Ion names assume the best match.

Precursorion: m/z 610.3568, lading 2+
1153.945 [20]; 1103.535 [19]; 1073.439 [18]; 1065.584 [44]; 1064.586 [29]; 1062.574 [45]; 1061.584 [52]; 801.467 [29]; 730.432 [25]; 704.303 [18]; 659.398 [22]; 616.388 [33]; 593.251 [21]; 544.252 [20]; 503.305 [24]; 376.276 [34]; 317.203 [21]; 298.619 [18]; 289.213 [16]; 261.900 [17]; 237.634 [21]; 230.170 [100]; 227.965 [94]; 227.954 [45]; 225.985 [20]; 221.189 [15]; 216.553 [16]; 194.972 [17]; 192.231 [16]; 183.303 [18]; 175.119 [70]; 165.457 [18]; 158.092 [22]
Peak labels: 175.12 -> y1 +R; 317.20 -> b1 +[TMT6plex]-S; 503.31 -> b3 +SV; 616.39 -> b4 +I; 730.43 -> b5 +N; 801.47 -> b6 +A; 158.09 -> y1-NH3; 230.17 -> cleaved tag
Candidates, best first:
* [TMT6plex]-SSVINAMLR (0.99)
PTMs: a TMT 6/10/11-plex tag on the N-terminus
Molecular formula: C49[13C]4H95N14[15N]O15S
Share of listed intensity explained: 32%
Bonds covered: 6 of 8
Source protein: Transmembrane GTPase Marf (Marf, Q7YU24)
Taxon: Drosophila melanogaster
Neutral mass: 1218.699 Da

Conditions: The sample derives from Drosophila melanogaster. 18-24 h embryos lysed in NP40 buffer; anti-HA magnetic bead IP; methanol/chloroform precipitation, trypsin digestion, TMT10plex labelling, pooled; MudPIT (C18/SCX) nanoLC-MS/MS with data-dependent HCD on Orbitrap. Recorded for this sample: material: embryos; time: 18-24 h after egg laying; extract: anti-HA immunoprecipitation; mixed conditions: BRWD3-HA IP and Oregon-R control IP, 3 replicates each. Protease used: trypsin. Run on Orbitrap Fusion, fragmented with HCD.